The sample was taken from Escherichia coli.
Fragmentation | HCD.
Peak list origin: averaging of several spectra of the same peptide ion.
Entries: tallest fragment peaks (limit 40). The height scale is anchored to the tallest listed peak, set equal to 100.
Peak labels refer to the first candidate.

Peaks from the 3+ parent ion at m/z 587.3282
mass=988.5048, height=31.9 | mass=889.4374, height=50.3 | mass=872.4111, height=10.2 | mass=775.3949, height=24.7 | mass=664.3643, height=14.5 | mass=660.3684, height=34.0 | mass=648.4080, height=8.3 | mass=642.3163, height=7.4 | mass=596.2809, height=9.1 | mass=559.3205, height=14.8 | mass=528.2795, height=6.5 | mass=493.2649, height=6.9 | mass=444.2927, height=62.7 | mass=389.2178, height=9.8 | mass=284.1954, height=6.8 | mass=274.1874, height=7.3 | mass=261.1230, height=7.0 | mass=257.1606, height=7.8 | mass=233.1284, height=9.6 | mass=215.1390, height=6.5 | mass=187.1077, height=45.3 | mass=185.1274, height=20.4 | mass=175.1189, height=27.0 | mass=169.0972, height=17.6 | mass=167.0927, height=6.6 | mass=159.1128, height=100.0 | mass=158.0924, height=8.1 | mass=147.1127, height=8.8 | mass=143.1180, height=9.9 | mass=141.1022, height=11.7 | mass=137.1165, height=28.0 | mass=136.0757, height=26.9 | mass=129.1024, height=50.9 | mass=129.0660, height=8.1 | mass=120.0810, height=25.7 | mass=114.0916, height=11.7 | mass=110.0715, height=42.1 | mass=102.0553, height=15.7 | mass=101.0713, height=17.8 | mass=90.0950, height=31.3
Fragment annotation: 147.1127 (y1), 648.4080 (y5), 528.2795 (b5), 642.3163 (b6), 129.1024 (y1-18), 664.3643 (y12-18^2+), 101.0713 (imm. Q), 136.0757 (imm. Y)
Candidate: KDGNLNLTGQAPYKLK - 90%
Bonds covered: 4 of 15
Species: Escherichia coli